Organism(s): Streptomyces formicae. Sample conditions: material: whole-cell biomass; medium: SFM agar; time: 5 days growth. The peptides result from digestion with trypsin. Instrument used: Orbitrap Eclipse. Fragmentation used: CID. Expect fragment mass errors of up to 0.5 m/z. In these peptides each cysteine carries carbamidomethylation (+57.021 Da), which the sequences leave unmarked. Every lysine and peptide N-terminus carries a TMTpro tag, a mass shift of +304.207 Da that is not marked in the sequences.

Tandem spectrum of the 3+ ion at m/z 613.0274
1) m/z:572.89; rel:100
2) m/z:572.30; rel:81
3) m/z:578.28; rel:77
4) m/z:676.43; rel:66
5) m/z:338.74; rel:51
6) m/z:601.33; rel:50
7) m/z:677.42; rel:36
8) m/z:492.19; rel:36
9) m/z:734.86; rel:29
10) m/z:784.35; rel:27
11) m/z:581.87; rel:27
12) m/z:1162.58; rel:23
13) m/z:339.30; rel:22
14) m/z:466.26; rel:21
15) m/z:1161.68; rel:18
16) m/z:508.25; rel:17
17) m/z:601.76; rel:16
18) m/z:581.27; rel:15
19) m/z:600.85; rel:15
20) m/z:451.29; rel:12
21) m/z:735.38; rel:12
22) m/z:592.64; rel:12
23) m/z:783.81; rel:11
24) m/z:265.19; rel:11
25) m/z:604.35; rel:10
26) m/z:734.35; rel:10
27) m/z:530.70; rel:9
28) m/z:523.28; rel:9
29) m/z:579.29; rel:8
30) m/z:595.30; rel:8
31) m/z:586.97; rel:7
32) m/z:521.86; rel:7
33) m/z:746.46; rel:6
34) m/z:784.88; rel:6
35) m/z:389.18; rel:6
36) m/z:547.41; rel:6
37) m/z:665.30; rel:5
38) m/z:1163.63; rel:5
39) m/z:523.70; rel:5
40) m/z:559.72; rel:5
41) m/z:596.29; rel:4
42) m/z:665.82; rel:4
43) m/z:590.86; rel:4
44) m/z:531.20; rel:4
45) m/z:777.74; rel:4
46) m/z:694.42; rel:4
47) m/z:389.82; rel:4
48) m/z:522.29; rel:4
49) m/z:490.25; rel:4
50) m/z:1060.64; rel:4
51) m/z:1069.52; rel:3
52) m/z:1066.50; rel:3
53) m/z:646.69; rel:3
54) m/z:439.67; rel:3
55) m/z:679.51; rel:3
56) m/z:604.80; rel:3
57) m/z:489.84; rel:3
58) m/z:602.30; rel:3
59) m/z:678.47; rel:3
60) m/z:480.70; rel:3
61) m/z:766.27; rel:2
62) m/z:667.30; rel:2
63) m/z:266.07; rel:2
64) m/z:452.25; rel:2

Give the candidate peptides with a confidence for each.
QINADLTTPAGK (confidence 99%)

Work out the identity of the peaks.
{"338.74": "y4 2+", "389.18": "y5 2+", "439.67": "y6 2+", "451.29": "y1", "452.25": "y1 M+1", "490.25": "y2-H2O", "508.25": "y2", "530.70": "b7 2+", "572.30": "b8-H2O 2+", "581.27": "b8 2+", "676.43": "y4", "677.42": "y4 M+1", "1060.64": "b7", "1161.68": "b8"}

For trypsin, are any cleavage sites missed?
None present.

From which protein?
Putative ABC transporter integral membrane protein (KY5_3311c, A0A291Q9F4), residues 569 to 580.

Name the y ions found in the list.
y1, y2, y4, y5 and y6.

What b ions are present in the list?
b7 and b8.